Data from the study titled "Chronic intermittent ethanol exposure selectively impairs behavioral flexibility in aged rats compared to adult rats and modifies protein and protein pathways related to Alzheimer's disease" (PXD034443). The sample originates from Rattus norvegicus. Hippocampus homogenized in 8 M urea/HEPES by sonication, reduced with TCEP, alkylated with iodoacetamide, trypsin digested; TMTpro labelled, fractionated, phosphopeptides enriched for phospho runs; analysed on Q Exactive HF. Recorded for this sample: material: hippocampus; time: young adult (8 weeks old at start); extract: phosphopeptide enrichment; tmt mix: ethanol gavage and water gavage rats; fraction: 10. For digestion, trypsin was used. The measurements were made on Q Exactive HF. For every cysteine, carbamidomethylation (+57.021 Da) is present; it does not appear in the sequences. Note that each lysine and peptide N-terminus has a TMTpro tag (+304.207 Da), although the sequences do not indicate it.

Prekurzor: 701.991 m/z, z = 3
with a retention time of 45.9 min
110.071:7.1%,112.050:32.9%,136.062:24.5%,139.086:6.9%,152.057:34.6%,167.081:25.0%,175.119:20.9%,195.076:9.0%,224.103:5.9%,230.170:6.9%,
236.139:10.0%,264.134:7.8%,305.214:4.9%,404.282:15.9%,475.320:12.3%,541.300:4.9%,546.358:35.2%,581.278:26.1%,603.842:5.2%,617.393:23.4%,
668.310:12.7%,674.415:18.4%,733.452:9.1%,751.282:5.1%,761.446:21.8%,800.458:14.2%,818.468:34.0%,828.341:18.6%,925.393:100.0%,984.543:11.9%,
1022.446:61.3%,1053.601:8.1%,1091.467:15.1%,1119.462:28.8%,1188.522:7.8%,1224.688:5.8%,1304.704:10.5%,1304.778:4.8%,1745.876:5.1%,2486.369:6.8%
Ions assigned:
* 175.119 = y1
* 581.278 = y5
* 668.310 = y6
* 828.341 = y7
* 925.393 = y8
* 1022.446 = y9
* 404.282 = b1
* 475.320 = b2
* 546.358 = b3
* 617.393 = b4
* 674.415 = b5
* 761.446 = b6
* 818.468 = b7
* 1091.467 = y10-H3PO4
* 1188.522 = y11-H3PO4
* 800.458 = b7-H2O
* 984.543 = b9-H3PO4
* 733.452 = a6
* 110.071 = imm. H
* 305.214 = tag ion
Best match: VAAAGSGPS(+79.97)PPCSPGHDR
Confidence: 0.99
PTMs: phosphorylation on S9
Chemical formula: C78[13C]7H136N25[15N]2O31PS
Monoisotopic mass: 2102.9529 Da
Explained intensity: 65%
Backbone bonds with an ion: 13 of 17
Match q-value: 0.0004
Protein: Phosphatidylinositol 4-kinase type 2-alpha (Pi4k2a, Q99M64)
Position in protein: 38-55
Species: Rattus norvegicus
Observed mass: 2102.951 Da
Residues the ladder does not order: P8-S9, P14-D17